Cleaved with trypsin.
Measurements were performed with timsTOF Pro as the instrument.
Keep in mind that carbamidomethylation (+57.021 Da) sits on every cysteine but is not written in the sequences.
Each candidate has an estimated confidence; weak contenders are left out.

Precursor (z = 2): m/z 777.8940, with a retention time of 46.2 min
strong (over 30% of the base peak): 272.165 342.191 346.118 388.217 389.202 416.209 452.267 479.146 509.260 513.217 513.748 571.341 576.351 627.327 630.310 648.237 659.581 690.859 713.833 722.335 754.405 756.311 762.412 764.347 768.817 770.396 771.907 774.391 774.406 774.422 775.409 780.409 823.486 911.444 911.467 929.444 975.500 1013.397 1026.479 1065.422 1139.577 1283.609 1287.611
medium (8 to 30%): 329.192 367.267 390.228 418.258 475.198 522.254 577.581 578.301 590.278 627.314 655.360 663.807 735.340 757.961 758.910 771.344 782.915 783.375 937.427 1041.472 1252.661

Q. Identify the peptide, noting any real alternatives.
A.
#1 SSQLIDHPYLEPR, 0.99

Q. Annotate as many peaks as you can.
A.
272.165,y2
388.217,a4
416.209,b4
513.748,y8^2
690.859,y11^2
764.347,b7-NH3
774.422,y6
911.467,y7
1026.479,y8
1041.472,b9
1139.577,y9
1252.661,y10
1283.609,b11

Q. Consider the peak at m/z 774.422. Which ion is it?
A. The peak at m/z 774.422 is assigned to y6, which represents the last 6 residues (PYLEPR), charge 1+.

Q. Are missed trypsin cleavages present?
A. Missed sites: 0.

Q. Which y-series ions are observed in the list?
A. y2, y6, y7, y8, y9, y10 and y11.